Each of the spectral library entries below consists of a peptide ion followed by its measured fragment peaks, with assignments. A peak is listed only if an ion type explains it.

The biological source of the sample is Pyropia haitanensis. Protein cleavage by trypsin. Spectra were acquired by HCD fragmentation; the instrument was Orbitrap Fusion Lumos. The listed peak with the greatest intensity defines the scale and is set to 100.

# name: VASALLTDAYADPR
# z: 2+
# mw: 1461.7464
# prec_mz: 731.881
143.1175 <6> "a2"
159.0760 <2> "internal-AS"
171.1121 <7> "b2"
175.1177 <8> "y1"
240.1353 <5> "b3-18"
255.1420 <2> "y2-17"
258.1460 <5> "b3"
272.1716 <100> "y2"
311.1714 <9> "b4-18"
329.1843 <5> "b4"
343.1999 <6> "internal-ASAL"
414.2731 <3> "a5"
424.2592 <3> "b5-18"
442.2718 <6> "b5"
621.2880 <4> "y5"
692.3458 <10> "y6"
807.3651 <11> "y7"
908.4195 <27> "y8"
1021.4993 <22> "y9"
1134.5646 <7> "y10"
1292.6625 <6> "y12"
Certainty: very high, 99%